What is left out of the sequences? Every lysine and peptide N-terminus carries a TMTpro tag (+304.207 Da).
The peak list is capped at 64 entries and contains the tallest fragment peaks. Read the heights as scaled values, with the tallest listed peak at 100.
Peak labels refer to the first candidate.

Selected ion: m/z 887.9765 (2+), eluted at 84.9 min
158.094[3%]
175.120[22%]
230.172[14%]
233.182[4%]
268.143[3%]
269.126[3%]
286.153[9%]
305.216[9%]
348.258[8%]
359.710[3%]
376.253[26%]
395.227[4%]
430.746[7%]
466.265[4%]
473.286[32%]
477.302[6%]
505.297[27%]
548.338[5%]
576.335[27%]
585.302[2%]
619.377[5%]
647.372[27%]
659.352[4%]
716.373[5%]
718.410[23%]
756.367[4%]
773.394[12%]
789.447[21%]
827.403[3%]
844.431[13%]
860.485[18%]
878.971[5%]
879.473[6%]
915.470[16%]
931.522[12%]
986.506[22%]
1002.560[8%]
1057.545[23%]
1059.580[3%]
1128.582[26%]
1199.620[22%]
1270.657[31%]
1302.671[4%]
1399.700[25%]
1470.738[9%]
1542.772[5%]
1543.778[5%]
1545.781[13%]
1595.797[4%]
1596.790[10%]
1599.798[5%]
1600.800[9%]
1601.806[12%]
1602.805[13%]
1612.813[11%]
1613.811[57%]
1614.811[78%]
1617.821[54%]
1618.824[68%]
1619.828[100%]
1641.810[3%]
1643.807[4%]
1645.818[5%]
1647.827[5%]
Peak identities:
m/z 158.094: y1-NH3
m/z 175.120: y1
m/z 286.153: y2-NH3
m/z 305.216: cleaved tag
m/z 348.258: a1
m/z 376.253: b1
m/z 473.286: y4
m/z 477.302: a2
m/z 505.297: b2
m/z 548.338: a3
m/z 576.335: b3
m/z 585.302: y5-NH3
m/z 619.377: a4
m/z 647.372: b4
m/z 659.352: y6
m/z 716.373: y7
m/z 718.410: b5
m/z 756.367: y8-NH3
m/z 773.394: y8
m/z 789.447: b6
m/z 827.403: y9-NH3
m/z 844.431: y9
m/z 860.485: b7
m/z 878.971: precursor-H2O 2+
m/z 879.473: precursor-H2O 2+ M+1
m/z 915.470: y10
m/z 931.522: b8
m/z 986.506: y11
m/z 1002.560: b9
m/z 1057.545: y12
m/z 1059.580: b10
m/z 1128.582: y13
m/z 1199.620: y14
m/z 1270.657: y15
m/z 1302.671: b13
m/z 1399.700: y16
Interpretation: AEAAAAAAAGGGEGLQR
How sure: confident, 99%
Formula: C67[13C]7H124N22[15N]2O26
Precursor error: +5.1 ppm
Share of listed intensity explained: 50%
Bonds covered: 13 of 16
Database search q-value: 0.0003
Protein: Adenylate cyclase type 2 (Adcy2, Q80TL1)
Residues: 11-27
Organism: Mus musculus
Residues the ladder does not order: G12-E13, G14-Q16

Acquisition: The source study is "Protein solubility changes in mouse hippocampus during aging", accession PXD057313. Biological source: Mus musculus. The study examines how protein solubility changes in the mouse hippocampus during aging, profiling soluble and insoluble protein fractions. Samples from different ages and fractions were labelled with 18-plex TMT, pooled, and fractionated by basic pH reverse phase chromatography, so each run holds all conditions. Experimental condition: run type: fraction series; material: hippocampus; fraction: 27. Enzyme: trypsin. Fragment spectra were generated by HCD and measured on Orbitrap Exploris 480.